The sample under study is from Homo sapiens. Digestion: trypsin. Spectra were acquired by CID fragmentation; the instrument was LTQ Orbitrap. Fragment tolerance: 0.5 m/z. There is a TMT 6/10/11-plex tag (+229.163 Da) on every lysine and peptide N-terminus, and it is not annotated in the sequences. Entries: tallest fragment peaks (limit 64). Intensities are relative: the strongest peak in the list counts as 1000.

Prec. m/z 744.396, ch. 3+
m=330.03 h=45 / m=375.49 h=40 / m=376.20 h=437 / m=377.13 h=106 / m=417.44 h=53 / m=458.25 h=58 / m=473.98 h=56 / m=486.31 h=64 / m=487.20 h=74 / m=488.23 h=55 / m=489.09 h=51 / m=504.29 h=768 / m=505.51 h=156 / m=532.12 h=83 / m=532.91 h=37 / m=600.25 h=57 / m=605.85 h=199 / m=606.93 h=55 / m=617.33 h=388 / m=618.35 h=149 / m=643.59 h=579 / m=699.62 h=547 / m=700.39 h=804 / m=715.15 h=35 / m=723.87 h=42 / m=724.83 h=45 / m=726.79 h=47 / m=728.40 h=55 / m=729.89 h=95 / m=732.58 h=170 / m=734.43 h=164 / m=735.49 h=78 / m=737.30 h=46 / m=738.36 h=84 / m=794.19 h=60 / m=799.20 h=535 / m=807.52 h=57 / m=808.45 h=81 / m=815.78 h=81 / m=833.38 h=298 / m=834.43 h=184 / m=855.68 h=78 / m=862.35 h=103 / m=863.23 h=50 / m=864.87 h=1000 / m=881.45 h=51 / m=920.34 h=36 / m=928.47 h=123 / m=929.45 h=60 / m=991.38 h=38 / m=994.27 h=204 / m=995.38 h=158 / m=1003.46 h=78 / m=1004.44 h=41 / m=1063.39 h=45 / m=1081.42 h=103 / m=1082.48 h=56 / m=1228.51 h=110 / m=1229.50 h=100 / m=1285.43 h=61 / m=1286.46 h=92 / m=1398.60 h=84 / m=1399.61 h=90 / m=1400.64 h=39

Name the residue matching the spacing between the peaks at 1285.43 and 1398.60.
The match is leucine or isoleucine (L/I): gap 113.17, residue mass 113.08.

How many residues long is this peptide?
Length: 16 residues.

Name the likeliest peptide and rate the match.
NDFMGSLSFGISELQK (very strong, 99%)

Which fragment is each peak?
{"b14 2+": 864.87, "y2": 504.29, "b10 2+": 643.59, "b11 2+": 699.62, "y1": 376.20, "y3": 617.33, "y5": 833.38, "b7": 994.27, "b9-H2O 2+": 605.85, "y5 13C": 834.43, "b12-H2O 2+": 734.43, "b7 13C": 995.38, "y3 13C": 618.35, "b15 2+ or y6-H2O": 928.47, "b9": 1228.51, "y1 13C": 377.13, "b8": 1081.42, "b9 13C": 1229.50, "b11 13C": 1399.61, "b11": 1398.60, "prec-H2O 3+": 738.36, "b8-H2O 2+": 532.12, "y7": 1003.46, "y2-NH3": 487.20, "y2-H2O": 486.31, "b10": 1285.43, "b5": 794.19, "y3-NH3": 600.25, "b8 13C": 1082.48, "y4-H2O": 728.40, "b6": 881.45, "b4": 737.30, "b8-H2O": 1063.39, "y7 13C": 1004.44}

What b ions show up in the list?
b4, b5, b6, b7, b8, b9, b10, b11 and b14.

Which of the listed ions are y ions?
y1, y2, y3, y5 and y7.